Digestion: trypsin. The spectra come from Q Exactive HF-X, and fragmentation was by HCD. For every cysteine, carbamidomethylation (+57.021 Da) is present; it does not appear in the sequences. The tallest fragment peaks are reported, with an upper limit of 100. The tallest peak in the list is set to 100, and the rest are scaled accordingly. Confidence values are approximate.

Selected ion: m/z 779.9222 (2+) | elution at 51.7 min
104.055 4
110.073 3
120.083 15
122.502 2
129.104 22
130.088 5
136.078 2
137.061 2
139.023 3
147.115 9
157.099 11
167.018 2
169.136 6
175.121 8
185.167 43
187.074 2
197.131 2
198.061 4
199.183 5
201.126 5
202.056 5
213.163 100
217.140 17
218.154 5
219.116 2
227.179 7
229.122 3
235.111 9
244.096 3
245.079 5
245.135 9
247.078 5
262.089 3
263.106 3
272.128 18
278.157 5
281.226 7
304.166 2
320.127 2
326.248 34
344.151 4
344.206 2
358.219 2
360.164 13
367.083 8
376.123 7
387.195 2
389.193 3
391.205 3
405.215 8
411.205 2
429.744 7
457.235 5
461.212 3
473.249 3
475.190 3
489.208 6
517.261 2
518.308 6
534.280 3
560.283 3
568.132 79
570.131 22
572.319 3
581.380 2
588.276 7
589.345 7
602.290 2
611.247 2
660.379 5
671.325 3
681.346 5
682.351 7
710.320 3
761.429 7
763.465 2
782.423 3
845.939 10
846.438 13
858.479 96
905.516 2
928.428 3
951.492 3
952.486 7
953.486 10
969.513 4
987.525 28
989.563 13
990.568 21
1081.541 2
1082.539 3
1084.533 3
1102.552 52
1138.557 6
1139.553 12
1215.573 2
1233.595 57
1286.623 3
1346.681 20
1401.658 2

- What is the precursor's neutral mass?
  1557.830 Da, found by subtracting 1.00728 from the m/z and multiplying the difference by 2.

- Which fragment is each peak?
  175.121 is y1, 304.166 is y2, 405.215 is y3, 660.379 is y6, 761.429 is y7, 858.479 is y8, 429.744 is y8++, 987.525 is y9, 1102.552 is y10, 1233.595 is y11, 1346.681 is y12, 213.163 is b2, 326.248 is b3, 572.319 is b5, 969.513 is y9-H2O, 1084.533 is y10-H2O, 952.486 is b9-H2O, 185.167 is a2, 199.183 is internal LI-CO, 217.140 is internal IM-CO, 227.179 is internal LI, 245.079 is internal DE, 245.135 is internal IM, 247.078 is internal MD, 358.219 is internal LIM, 360.164 is internal IMD, 376.123 is internal MDE, 473.249 is internal LIMD, 489.208 is internal IMDE, 104.055 is imm. M

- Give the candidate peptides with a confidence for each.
  VLIMDEPTAALTER
Estimated confidence: 0.99
Probably co-isolated: GVDFGEGNVFQQMK (2+), giving 147.115 is y1, 157.099 is b2, 272.128 is b3, 278.157 is y2, 534.280 is y4, 681.346 is y5, 951.492 is y8